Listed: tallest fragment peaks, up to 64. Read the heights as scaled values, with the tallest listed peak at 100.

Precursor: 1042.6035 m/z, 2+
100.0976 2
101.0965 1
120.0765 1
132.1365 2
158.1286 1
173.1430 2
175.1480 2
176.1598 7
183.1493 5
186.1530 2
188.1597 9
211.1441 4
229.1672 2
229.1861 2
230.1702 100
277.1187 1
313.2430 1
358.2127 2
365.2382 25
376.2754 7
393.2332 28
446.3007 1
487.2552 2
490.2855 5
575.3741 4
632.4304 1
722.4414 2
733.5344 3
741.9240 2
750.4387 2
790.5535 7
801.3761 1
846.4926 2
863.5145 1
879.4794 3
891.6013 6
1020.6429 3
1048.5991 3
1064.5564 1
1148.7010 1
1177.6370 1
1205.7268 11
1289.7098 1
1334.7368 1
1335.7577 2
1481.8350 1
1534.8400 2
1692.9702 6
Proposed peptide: (tmt)-YPLFEGQETGK(tmt)K(tmt)
Reliability: very high, 99%
Could also be: nothing close
Molecular formula: C88[13C]12H157N18[15N]3O26; Bonds covered: 11 of 11; Taxon: Homo sapiens; Observed mass: 2083.192 Da
Labelled peaks: 230.1702 cleaved tag; 393.2332 b1; 365.2382 a1; 1205.7268 y7; 376.2754 y1; 790.5535 y3; 891.6013 y4; 490.2855 b2; 575.3741 a3; 1020.6429 y5; 879.4794 b5; 733.5344 y2; 722.4414 a4; 750.4387 b4; 358.2127 internal PLF; 487.2552 internal PLFE; 846.4926 y11++; 1148.7010 y6; 1481.8350 y9; 1064.5564 b7

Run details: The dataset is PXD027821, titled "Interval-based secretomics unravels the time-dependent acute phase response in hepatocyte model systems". The sample analysed here came from Homo sapiens. Sample conditions: material: secretome (cell culture supernatant). Protease: trypsin. Mass spectrometer: Q Exactive.